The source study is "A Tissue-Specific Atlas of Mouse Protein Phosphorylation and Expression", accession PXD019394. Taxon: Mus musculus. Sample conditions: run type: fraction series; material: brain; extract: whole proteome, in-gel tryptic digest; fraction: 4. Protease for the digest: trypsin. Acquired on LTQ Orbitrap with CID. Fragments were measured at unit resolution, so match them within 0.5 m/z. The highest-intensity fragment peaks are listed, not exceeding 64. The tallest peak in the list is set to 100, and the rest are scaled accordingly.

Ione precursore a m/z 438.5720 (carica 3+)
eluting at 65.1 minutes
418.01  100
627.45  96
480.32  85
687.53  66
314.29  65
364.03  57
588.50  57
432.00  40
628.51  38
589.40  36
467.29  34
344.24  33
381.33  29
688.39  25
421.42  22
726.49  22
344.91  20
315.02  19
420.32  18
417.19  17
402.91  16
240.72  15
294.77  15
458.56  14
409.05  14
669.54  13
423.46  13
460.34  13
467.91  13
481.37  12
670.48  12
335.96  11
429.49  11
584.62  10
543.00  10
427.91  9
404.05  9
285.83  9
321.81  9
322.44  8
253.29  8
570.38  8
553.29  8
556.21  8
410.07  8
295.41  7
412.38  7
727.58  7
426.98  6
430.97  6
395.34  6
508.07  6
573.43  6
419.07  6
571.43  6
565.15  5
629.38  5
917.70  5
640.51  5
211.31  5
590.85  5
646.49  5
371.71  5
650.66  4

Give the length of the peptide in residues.
Residue count: 11.

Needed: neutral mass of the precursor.
1312.694 Da, where the mass equals 3 times (m/z − 1.00728).

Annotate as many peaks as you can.
253.29 -> y2; 381.33 -> y3; 480.32 -> y4; 240.72 -> y4²⁺; 627.45 -> y5; 314.29 -> y5²⁺; 726.49 -> y6; 364.03 -> y6²⁺; 427.91 -> y7²⁺; 460.34 -> b4; 588.50 -> b5; 294.77 -> b5²⁺; 687.53 -> b6; 344.24 -> b6²⁺; 418.01 -> b7²⁺; 467.29 -> b8²⁺; 570.38 -> b5-H2O; 285.83 -> b5-H2O²⁺; 409.05 -> b7-H2O²⁺; 458.56 -> b8-H2O²⁺; 481.37 -> y4+i; 628.51 -> y5+i; 688.39 -> b6+i; 727.58 -> y6+i

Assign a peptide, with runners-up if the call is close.
QAFLQVFVQPH, almost certain